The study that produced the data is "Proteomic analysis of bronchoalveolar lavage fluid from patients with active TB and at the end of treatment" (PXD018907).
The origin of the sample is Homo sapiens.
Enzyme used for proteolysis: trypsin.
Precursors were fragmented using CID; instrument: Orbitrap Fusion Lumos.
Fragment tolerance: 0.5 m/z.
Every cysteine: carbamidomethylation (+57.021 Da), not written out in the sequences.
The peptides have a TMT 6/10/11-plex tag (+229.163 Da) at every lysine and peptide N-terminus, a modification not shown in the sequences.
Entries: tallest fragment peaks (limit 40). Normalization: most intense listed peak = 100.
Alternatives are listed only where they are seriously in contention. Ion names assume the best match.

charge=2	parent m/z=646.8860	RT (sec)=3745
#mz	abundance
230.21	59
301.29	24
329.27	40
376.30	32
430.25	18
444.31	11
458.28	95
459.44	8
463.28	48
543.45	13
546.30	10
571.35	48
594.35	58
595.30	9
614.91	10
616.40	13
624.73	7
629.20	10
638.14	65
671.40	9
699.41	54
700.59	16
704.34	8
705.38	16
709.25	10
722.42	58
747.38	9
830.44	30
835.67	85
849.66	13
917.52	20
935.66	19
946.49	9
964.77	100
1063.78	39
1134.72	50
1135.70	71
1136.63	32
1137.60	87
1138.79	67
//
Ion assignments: {"301.29": "a1", "329.27": "b1", "376.30": "y1", "430.25": "a2", "458.28": "b2", "459.44": "b2 13C", "463.28": "y2", "543.45": "a3", "571.35": "b3", "594.35": "y3", "595.30": "y3 13C", "638.14": "precursor-H2O²⁺", "671.40": "a4", "699.41": "b4", "700.59": "b4 13C", "704.34": "y4-H2O", "705.38": "y4-NH3", "722.42": "y4", "830.44": "b5", "835.67": "y5", "917.52": "b6", "946.49": "y6-H2O"}
Leading candidate: VELQMSK - 0.99
Formula: C51[13C]8H103N11[15N]2O16S; Error: -0.1 ppm; Explained intensity: 55%; Bonds covered: 6 of 6; Protein match: Plexin domain-containing protein 2 (PLXDC2, Q6UX71); Residues: 307-313; Observed mass: 1291.757 Da; Order not shown by the fragments: none